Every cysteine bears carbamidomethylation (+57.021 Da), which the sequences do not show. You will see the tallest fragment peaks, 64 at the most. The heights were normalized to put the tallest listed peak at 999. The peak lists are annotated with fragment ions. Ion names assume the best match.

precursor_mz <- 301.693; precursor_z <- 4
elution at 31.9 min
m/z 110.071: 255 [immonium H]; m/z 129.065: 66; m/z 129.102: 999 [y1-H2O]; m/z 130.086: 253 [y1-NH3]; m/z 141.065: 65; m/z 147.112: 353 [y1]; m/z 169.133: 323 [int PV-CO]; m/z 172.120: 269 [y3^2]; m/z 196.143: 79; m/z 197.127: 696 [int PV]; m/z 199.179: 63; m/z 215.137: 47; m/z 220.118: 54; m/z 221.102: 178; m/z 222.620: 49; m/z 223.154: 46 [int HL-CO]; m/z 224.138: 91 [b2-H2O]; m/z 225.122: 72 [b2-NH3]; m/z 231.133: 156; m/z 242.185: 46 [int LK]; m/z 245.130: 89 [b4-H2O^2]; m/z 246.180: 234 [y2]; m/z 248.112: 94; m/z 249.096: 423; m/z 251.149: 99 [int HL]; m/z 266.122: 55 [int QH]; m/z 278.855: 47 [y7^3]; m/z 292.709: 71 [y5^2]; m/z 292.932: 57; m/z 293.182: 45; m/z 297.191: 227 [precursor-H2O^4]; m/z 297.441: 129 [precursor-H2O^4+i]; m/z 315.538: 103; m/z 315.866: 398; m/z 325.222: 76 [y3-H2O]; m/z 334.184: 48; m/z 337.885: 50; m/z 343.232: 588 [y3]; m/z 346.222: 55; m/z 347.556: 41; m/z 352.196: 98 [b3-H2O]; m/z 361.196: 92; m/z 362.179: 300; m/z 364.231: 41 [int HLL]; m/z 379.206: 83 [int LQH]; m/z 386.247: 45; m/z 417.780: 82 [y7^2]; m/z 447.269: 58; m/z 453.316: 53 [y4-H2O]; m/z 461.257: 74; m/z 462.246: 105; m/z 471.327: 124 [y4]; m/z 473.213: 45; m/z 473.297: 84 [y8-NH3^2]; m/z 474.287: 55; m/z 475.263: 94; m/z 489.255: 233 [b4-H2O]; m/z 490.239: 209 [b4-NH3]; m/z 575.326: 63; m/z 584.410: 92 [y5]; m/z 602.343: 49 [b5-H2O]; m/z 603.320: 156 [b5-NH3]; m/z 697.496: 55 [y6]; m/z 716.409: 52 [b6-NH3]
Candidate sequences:
#1 QLQHLLKPVK (prob. 0.99)
Elemental formula: C56H98N16O13; Bond coverage: 7 of 9; From protein: Inositol 1,4,5-trisphosphate-gated calcium channel ITPR3 (ITPR3, Q14573); Position in protein: 2066-2075; Precursor neutral mass: 1202.743 Da

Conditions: Material from Homo sapiens was analysed. Digested with trypsin. Fragmented using HCD.